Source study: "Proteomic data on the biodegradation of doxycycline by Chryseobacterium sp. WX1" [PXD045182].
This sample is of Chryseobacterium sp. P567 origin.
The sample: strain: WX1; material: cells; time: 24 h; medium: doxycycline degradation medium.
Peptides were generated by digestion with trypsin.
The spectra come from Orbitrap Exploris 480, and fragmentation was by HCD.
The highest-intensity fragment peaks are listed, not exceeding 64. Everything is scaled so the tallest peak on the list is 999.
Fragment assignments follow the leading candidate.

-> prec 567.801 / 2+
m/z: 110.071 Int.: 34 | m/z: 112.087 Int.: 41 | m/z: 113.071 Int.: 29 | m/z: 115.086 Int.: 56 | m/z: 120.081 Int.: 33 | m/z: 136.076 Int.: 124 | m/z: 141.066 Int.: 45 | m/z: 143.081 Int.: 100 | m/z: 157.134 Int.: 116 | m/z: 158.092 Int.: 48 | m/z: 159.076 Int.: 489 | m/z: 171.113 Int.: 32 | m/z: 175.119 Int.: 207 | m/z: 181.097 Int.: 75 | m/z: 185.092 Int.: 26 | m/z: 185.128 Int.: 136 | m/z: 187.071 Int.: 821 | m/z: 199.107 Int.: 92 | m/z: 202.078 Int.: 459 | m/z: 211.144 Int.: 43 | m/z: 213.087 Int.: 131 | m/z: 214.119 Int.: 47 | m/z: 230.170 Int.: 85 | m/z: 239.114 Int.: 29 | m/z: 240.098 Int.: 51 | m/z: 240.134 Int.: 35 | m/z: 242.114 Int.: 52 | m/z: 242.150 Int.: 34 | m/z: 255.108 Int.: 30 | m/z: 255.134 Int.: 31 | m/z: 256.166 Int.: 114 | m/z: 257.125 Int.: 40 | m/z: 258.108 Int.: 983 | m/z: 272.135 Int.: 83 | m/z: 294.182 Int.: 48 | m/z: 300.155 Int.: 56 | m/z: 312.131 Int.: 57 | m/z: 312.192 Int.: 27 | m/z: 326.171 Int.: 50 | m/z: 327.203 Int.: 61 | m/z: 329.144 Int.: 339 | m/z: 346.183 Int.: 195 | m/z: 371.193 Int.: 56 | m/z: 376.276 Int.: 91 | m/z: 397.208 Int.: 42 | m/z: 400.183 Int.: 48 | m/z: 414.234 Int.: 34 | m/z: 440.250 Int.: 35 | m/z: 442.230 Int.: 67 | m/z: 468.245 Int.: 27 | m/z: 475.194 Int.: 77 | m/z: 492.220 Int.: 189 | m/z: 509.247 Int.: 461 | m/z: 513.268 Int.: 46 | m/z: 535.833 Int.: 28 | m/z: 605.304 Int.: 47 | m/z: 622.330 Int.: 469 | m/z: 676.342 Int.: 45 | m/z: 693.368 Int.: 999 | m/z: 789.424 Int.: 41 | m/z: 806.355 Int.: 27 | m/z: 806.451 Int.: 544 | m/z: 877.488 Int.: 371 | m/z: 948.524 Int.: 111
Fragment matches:
693.368	y6
258.108	b3
187.071	b2
806.451	y7
159.076	a2
622.330	y5
509.247	y4
877.488	y8
329.144	b4
175.119	y1
346.183	y3
492.220	y4-NH3
185.128	int(AL)
136.076	immonium Y
157.134	int(AL-CO)
256.166	int(AAL)
948.524	y9
143.081	int(AA)
272.135	y2-NH3
442.230	b5
327.203	int(AAAL)
115.086	int(AA-CO)
240.098	b3-H2O
158.092	y1-NH3
214.119	int(AAA)
605.304	y5-NH3
513.268	b6
676.342	y6-NH3
112.087	immonium R-NH3
414.234	a5
Possible sequences:
- DAAALAIYGNR, probability 0.99
PTMs: none | Chemical formula: C49H79N15O16 | Bonds covered: 8 of 10 | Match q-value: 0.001 | Observed mass: 1133.587 Da | Residues whose order the peaks leave open: D1-A2, G9-N10